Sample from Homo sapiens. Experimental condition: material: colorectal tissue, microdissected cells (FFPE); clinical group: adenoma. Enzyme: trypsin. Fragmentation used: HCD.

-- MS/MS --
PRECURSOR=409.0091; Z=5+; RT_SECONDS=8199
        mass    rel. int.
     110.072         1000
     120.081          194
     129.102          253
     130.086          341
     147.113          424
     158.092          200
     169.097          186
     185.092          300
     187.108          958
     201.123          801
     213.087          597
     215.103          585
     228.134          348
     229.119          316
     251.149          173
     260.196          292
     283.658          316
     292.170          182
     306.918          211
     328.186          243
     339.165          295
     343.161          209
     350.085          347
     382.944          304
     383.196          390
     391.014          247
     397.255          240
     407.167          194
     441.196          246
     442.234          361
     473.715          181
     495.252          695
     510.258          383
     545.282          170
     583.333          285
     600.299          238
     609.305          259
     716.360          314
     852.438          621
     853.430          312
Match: VDINAPDVEVHGPDWHLK
Conf.: near certain
Mods: none
From protein: Neuroblast differentiation-associated protein AHNAK (AHNAK, Q09666)
Residues: 1492-1509
Organism: Homo sapiens
Precursor neutral mass: 2040.009 Da
Order not shown by the fragments: V1-D2, D7-V8, E9-V10, G12-D14
Ions assigned:
y1	147.113
y2	260.196
y3	397.255
y4	583.333
y4++	292.170
y7	852.438
y8++	495.252
y10++	609.305
y12++	716.360
y13+++	510.258
b2	215.103
b3	328.186
b4	442.234
y1-H2O	129.102
y1-NH3	130.086
y4-NH3++	283.658
y10-H2O++	600.299
a2	187.108
int(AP)	169.097
int(PD-CO)	185.092
int(DI-CO)	201.123
int(PD)	213.087
int(IN)	228.134
int(DI)	229.119
int(HL)	251.149
int(DIN)	343.161
int(HGPD)	407.167
int(PDVE)	441.196
Imm-H	110.072